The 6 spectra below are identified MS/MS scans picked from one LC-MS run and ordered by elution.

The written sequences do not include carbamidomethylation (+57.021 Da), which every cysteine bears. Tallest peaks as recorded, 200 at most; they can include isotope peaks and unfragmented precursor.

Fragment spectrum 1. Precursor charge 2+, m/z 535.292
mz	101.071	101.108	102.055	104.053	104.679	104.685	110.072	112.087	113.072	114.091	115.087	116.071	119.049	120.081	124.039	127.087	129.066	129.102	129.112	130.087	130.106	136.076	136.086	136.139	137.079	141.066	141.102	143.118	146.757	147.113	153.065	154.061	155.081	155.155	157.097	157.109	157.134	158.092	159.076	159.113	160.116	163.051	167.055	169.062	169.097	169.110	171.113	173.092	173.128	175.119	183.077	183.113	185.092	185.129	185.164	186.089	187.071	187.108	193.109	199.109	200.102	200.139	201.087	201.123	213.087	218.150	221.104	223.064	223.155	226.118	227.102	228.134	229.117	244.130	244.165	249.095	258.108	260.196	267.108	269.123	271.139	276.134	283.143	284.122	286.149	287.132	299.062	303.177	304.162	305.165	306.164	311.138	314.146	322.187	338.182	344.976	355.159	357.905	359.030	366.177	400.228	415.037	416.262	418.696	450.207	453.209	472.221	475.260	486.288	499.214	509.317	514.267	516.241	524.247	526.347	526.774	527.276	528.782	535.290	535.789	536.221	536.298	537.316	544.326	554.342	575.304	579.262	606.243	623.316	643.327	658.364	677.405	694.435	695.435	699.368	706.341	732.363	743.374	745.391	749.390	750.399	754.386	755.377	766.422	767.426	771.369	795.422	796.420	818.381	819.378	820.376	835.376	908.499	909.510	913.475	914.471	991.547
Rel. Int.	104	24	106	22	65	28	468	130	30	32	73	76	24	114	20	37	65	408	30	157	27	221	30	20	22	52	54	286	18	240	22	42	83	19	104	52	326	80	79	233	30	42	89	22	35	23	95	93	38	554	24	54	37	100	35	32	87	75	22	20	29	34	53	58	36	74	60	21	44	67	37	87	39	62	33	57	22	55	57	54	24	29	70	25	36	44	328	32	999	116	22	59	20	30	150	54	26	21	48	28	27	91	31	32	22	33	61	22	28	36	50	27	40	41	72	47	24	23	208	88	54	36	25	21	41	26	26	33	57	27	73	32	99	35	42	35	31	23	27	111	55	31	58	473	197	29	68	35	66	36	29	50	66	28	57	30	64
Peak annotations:
175.119  y1
304.162  y2
516.241  y4
743.374  y6
913.475  y8
554.342  b5
766.422  b7
157.109  y1-H2O
158.092  y1-NH3
286.149  y2-H2O
287.132  y2-NH3
499.214  y4-NH3
537.316  b5-NH3
749.390  b7-NH3
129.112  a1
526.347  a5
526.774  precursor-NH3++
535.290  precursor++
101.071  imm Q
102.055  imm E
112.087  imm R-NH3
305.165  y2 isotope
527.276  precursor-NH3++ isotope
535.789  precursor++ isotope
750.399  b7-NH3 isotope
767.426  b7 isotope
914.471  y8 isotope
Potential peptides: {"RGIQVPDER": 0.99}
Molecular formula: C44H76N16O15
Protein match: Chaperone SurA (surA, Q7WG19)
Location: 85-93

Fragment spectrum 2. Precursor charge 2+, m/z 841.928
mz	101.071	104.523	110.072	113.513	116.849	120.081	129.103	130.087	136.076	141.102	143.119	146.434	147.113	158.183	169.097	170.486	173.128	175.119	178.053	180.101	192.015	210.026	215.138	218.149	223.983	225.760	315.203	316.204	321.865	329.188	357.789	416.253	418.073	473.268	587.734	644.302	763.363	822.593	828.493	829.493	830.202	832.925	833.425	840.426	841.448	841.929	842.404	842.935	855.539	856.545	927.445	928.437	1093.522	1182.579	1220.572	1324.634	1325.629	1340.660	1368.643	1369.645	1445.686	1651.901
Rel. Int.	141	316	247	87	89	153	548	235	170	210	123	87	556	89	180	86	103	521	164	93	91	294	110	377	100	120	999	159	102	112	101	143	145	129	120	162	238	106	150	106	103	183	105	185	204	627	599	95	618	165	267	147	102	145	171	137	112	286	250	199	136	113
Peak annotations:
147.113  y1
218.149  y2
315.203  y3
416.253  y4
473.268  y5
644.302  b6
927.445  b9
1368.643  b13
129.103  y1-H2O
130.087  y1-NH3
1340.660  a13
832.925  precursor-H2O++
841.929  precursor++
316.204  y3 isotope
833.425  precursor-H2O++ isotope
1369.645  b13 isotope
Potential peptides: {"TGEAREPVSPWGTPAK": 0.90}
Molecular formula: C74H115N21O24
Protein match: Large ribosomal subunit protein uL2 (rplB, Q7WRC2)
Location: 239-254

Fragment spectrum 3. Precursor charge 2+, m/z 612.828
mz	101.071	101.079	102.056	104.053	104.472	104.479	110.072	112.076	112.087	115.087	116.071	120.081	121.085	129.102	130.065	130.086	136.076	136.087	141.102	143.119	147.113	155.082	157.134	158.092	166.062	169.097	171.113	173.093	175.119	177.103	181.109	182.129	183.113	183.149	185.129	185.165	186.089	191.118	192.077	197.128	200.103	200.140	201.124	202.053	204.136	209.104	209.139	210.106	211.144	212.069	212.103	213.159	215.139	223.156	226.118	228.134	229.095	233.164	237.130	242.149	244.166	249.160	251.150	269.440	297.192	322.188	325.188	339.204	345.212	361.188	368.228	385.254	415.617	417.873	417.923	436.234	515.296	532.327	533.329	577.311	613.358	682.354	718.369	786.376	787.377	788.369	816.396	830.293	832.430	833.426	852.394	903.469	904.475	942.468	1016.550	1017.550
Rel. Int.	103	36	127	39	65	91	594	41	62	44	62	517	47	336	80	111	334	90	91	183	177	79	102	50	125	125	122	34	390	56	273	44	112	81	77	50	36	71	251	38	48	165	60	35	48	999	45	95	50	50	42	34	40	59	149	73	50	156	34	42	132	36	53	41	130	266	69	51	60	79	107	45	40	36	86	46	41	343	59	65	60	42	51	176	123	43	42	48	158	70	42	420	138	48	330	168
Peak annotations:
175.119  y1
385.254  y3
532.327  y4
832.430  y7
903.469  y8
1016.550  y9
577.311  y10++
209.104  b2
322.188  b3
158.092  y1-NH3
368.228  y3-NH3
515.296  y4-NH3
181.109  a2
157.134  int LA-CO
183.149  int PL-CO
185.129  int LA
186.089  int GQ
211.144  int PL
223.156  int HL-CO
242.149  int LAG
251.150  int HL
101.071  imm Q
110.072  imm H
112.087  imm R-NH3
120.081  imm F
121.085  imm F isotope
210.106  b2 isotope
533.329  y4 isotope
833.426  y7 isotope
904.475  y8 isotope
1017.550  y9 isotope
Potential peptides: {"AHLAGQDFPLR": 0.99}
Molecular formula: C55H85N17O15
Protein match: Homoserine kinase (thrB, A0ABR4RD62)
Location: 127-137

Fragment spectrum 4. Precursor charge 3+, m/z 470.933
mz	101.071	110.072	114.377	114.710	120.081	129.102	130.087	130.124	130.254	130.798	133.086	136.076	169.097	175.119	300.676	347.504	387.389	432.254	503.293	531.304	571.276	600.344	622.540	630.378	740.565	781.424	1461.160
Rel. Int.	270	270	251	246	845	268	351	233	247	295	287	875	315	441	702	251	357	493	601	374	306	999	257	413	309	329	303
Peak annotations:
175.119  y1
531.304  y4
630.378  y5
571.276  b5
781.424  b7
Potential peptides: {"ADRVEPLVAWVR": 0.90}
Molecular formula: C64H103N19O17
Protein match: FAD dependent oxidoreductase (L490_2588, A0ABR4RE95)
Location: 325-336

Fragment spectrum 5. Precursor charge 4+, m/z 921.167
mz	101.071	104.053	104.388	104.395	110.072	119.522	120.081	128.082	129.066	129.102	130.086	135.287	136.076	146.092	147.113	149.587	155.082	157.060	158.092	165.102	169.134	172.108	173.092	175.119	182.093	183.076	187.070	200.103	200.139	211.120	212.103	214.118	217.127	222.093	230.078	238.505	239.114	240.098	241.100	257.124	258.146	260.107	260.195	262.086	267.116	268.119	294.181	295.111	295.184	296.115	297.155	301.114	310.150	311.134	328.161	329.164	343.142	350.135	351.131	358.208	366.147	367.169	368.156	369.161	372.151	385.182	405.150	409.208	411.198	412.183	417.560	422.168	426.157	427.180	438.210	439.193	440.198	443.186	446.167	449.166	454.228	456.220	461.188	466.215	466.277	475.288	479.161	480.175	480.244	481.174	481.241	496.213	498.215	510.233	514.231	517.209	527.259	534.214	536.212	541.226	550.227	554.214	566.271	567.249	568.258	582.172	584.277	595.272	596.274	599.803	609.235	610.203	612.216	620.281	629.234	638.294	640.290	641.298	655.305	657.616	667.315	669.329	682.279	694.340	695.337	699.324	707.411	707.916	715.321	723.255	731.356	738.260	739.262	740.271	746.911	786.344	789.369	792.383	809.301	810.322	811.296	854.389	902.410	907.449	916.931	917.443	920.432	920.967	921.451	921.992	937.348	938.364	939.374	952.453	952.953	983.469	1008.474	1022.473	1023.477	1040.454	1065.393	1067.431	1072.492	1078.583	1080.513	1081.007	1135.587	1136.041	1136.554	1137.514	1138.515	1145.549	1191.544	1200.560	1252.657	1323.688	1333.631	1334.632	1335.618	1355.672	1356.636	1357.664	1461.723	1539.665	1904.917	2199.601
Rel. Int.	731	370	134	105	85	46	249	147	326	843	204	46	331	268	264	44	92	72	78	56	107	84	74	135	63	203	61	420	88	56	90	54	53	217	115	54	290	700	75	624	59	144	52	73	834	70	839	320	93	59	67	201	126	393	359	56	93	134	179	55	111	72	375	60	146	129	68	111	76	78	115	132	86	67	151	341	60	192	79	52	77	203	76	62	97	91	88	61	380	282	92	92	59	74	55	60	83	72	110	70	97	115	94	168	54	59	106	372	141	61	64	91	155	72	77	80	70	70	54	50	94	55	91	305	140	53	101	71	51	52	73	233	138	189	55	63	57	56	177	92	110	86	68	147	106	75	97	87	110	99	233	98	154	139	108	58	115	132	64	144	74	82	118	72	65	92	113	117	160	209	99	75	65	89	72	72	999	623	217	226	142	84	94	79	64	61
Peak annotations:
147.113  y1
294.181  y2
409.208  y3
480.244  y4
595.272  y5
694.340  y6
907.449  y8
454.228  y8++
1022.473  y9
1137.514  y10
1333.631  y12
667.315  y12++
1461.723  y13
731.356  y13++
916.931  y17++
952.453  y18++
1080.513  y20++
295.111  b2
366.147  b3
481.174  b4
612.216  b5
740.271  b6
939.374  b8
1067.431  b9
129.102  y1-H2O
130.086  y1-NH3
1136.041  y21-NH3++
723.255  b6-NH3
267.116  a2
301.114  int ADN
328.161  int QAQ
350.135  int YAD
372.151  int AADN
385.182  int QQQ
427.180  int PVDD
446.167  int ADMQ
449.166  int DADF
456.220  int QAQQ
541.226  int PVDDN
640.290  int PVDDNV
101.071  imm Q
104.053  imm M
120.081  imm F
136.076  imm Y
268.119  a2 isotope
295.184  y2 isotope
296.115  b2 isotope
329.164  int QAQ isotope
596.274  y5 isotope
695.337  y6 isotope
952.953  y18++ isotope
1023.477  y9 isotope
1081.007  y20++ isotope
1138.515  y10 isotope
1334.632  y12 isotope
Potential peptides: {"MYADMQAQQQAQQQQAADNAKPVDDNVVDADFK": 0.99}
Molecular formula: C153H237N45O57S2
Protein match: Chaperone protein DnaK (dnaK, Q7WGI4)
Location: 603-635

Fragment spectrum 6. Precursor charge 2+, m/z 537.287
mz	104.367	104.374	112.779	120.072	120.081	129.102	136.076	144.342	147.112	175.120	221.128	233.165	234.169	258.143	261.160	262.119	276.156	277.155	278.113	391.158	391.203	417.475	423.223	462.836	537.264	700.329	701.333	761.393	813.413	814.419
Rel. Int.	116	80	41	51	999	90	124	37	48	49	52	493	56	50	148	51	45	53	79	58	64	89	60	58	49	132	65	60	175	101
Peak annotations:
147.112  y1
276.156  y2
423.223  y3
700.329  y5
813.413  y6
261.160  b2
129.102  y1-H2O
258.143  y2-H2O
233.165  a2
262.119  int NF
277.155  int LY
278.113  int YN
391.158  int NFE
120.081  imm F
136.076  imm Y
234.169  a2 isotope
701.333  y5 isotope
814.419  y6 isotope
Potential peptides: {"LFLYNFEK": 0.99}
Molecular formula: C54H76N10O13
Protein match: Glutathione S-transferase (L490_4696, A0ABR4RKU8)
Location: 92-99

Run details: Sample from Bordetella bronchiseptica. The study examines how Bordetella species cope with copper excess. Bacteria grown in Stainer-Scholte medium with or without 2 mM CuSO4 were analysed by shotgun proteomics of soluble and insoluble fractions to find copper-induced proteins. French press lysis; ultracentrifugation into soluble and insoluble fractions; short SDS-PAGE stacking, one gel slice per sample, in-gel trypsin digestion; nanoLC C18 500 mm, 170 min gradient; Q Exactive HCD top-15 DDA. Sample conditions: material: cells; medium: Stainer-Scholte medium. Protease: trypsin. For these measurements the instrument was Q Exactive.